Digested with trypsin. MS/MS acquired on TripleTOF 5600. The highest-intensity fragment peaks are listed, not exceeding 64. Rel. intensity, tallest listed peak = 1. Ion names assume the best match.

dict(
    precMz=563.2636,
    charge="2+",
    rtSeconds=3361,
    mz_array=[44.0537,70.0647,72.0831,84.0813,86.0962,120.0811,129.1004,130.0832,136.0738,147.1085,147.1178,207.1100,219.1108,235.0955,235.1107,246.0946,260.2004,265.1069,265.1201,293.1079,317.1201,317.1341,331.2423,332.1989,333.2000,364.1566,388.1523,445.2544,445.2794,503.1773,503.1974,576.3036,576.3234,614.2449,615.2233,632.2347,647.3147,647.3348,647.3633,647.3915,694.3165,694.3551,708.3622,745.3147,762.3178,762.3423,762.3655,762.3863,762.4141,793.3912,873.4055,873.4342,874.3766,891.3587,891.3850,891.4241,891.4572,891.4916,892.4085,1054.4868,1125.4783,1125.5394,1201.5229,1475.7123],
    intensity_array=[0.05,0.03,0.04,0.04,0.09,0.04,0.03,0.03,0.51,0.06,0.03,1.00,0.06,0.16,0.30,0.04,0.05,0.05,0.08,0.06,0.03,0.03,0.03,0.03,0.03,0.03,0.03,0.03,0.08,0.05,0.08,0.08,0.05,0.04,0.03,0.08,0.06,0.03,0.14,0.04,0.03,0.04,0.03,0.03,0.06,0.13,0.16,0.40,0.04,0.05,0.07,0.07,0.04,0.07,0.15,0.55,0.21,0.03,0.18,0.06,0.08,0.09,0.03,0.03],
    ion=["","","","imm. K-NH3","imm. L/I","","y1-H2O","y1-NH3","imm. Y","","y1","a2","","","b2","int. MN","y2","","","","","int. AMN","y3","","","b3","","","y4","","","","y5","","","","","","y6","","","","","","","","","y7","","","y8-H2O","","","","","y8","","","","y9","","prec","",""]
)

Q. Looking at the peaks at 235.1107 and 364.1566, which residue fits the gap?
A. The residue mass of glutamate (E) is 129.0426, which matches the gap of 129.0459.

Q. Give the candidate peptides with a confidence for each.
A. AYEDAMNAIK
Est. probability: 99%
Alternatives: none in contention

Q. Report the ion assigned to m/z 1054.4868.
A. The peak at m/z 1054.4868 is the ion y9, which here means the last 9 residues (YEDAMNAIK), charge 1+.

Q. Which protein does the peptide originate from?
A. Nucleotide deoxyribosyltransferase (Lreu_0970, A5VK58, Limosilactobacillus reuteri), residues 23 to 32.

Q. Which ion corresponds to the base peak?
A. The ion observed at m/z 207.1100 is a2. It represents the first 2 residues (AY), charge 1+, minus CO.

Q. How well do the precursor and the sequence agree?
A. -4.1 ppm, based on a calculated m/z of 563.2659.